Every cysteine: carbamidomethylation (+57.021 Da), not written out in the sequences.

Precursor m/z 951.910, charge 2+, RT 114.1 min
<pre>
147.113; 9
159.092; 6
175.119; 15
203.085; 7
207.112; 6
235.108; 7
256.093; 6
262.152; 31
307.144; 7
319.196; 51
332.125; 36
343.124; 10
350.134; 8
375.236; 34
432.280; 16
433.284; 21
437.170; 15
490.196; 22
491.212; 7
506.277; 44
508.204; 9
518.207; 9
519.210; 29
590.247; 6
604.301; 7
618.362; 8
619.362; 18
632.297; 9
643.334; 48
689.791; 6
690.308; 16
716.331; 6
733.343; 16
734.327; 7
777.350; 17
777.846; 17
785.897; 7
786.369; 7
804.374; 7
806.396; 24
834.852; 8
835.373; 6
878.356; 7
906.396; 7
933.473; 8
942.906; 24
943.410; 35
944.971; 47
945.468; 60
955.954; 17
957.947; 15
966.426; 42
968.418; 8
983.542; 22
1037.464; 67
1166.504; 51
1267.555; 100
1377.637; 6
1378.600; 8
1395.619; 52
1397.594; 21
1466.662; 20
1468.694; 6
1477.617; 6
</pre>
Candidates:
#1 FSDSAQTEACYHMLSR [high]
Formula: C79H119N23O28S2; Theoretical neutral mass: 1901.8036 Da; Observed mass: 1901.805 Da; Residues the ladder does not order: F1-S2
Marked peaks:
175.119	y1
207.112	a2
235.108	b2
262.152	y2
332.125	b3-H2O
350.134	b3
375.236	y3
437.170	b4
490.196	b5-H2O
506.277	y4
508.204	b5
643.334	y5
689.791	y11-NH3^2
777.350	y13^2
777.846	y13^2 M+1
806.396	y6
834.852	y14^2
942.906	precursor-H2O^2
943.410	precursor-NH3^2
966.426	y7
1037.464	y8
1166.504	y9
1267.555	y10
1378.600	y11-NH3
1395.619	y11
1466.662	y12

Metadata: The material is from Homo sapiens. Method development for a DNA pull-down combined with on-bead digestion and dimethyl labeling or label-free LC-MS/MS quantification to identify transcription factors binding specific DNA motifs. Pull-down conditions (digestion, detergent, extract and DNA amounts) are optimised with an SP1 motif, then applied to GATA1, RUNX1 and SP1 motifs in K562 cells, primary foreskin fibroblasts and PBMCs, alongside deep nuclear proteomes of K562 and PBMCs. Sample conditions: material: peripheral blood mononuclear cell nuclear extract; treatment: none (nuclear proteome); extract: nuclear extract, FASP digest; method: label-free, SAX fractionation; fraction: SAX pH 8. Peptide fragmentation: HCD.